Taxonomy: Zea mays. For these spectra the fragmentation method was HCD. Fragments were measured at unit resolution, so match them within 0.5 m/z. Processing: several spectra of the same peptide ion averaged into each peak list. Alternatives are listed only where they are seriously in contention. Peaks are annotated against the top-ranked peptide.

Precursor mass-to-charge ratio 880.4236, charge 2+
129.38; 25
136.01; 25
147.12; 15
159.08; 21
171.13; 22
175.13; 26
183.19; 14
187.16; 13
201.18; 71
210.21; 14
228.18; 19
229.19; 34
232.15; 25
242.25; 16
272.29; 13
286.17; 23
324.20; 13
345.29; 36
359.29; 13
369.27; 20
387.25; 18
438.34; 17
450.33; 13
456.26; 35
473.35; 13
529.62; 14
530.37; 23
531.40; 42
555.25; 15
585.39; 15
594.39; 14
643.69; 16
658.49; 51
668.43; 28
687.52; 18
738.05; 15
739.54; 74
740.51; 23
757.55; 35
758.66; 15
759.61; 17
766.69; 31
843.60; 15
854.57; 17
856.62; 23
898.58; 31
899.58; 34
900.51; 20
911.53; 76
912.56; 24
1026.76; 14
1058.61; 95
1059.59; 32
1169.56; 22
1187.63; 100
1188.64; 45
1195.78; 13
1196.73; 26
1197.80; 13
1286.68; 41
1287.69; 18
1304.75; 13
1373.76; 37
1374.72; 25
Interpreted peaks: 175.13 y1, 232.15 y2, 345.29 y3, 531.40 y4, 668.43 y5, 739.54 y6, 854.57 y7, 911.53 y8, 1058.61 y9, 1187.63 y10, 594.39 y10 2+, 1286.68 y11, 1373.76 y12, 687.52 y12 2+, 738.05 y13 2+, 766.69 y14 2+, 229.19 b2, 286.17 b3, 387.25 b4, 369.27 b4-H2O, 555.25 b6-H2O, 201.18 a2, 359.29 a4, 456.26 b5-H2O or y8 2+, 159.08 imm(W), 740.51 y6 isotope, 912.56 y8 isotope, 1059.59 y9 isotope, 1188.64 y10 isotope, 1287.69 y11 isotope, 1374.72 y12 isotope
Call: DIGTSVEFGDAHWLGR
Certainty: 0.99
Also possible: nothing close
Modified residues: none
Molecular formula: C78H114N22O25
Matched intensity: 63%
Order not shown by the fragments: D1-I2